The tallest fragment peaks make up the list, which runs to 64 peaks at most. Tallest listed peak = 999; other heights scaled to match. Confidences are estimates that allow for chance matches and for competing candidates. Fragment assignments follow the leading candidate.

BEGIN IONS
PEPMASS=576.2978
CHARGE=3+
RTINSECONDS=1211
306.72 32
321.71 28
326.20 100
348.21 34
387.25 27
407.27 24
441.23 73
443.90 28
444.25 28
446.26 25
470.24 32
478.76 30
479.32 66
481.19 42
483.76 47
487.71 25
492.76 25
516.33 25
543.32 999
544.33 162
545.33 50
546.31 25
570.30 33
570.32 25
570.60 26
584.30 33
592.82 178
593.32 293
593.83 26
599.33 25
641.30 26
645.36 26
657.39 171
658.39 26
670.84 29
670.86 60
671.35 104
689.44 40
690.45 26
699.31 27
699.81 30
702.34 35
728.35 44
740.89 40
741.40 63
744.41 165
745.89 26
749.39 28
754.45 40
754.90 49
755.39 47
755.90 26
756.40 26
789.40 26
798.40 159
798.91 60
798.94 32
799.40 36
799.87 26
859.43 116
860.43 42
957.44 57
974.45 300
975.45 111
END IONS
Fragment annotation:
y_4	387.25
y_6 +NR	657.39
y_7 +S	744.41
y_8 +D	859.43
y_9 +D	974.45
y_9++	487.71
b_4	444.25
b_12++	670.86
b_14++ +PA	754.90
b_15++ +S	798.40
y_5 or b_5	543.32
y_11++ or b_11++	592.82
y_6 isotope	658.39
y_8 isotope	860.43
y_9 isotope	975.45
Suggested sequence: KM[+15.9949]APVPLDDSNRPASL
Posterior probability: 99%
PTMs: oxidation on M2
Elemental formula: C73H123N21O25S
Intensity explained: 52%
Backbone bonds with an ion: 8 of 15
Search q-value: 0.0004
From protein: Bcl-2-associated transcription factor 1 (BCLAF1, Q9NYF8)
Protein's organism: Homo sapiens
Residues the ladder does not order: K1-P4, V5-L7, N11-R12, P13-A14

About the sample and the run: The biological source of the sample is Homo sapiens. Experimental condition: material: neural retina; clinical group: healthy (no visual impairment). enzyme=chymotrypsin. These spectra were measured on timsTOF Pro 2. The fragment scans are low resolution (about ±0.5 m/z).